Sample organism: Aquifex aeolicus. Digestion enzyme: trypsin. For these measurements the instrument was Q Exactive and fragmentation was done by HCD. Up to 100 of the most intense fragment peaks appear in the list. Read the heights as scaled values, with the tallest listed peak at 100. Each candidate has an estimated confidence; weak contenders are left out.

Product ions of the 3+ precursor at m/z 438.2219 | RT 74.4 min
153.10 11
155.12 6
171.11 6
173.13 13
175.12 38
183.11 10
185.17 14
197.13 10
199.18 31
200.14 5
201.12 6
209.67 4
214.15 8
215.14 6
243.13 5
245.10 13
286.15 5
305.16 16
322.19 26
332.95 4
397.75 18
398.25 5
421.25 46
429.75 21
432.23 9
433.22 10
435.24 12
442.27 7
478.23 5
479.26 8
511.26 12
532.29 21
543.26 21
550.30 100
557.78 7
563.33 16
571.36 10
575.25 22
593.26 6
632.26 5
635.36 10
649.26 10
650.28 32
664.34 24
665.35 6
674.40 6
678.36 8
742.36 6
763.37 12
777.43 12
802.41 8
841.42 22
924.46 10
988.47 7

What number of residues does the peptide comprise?
A total of 11 residues.

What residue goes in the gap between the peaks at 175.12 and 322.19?
Gap 147.07: phenylalanine (F), residue mass 147.07.

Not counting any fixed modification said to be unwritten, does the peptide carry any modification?
Yes. On the peptide: deamidation on N5.

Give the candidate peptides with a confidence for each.
KAYDN[+0.9840]GIEVFR (high)

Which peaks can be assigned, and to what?
internal-GI	171.11
y1	175.12
b2-NH3	183.11
b2	200.14
internal-IE-CO	215.14
internal-IE	243.13
y2-NH3	305.16
y2	322.19
y3	421.25
p-H2O³⁺	432.23
b4	478.23
y4-H2O	532.29
y4	550.30
b5-H2O	575.25
b5	593.26
b6-H2O	632.26
b6	650.28
b7	763.37

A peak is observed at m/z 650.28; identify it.
The peak at m/z 650.28 comes from b6, that is, the first 6 residues (KAYDNG), charge 1+.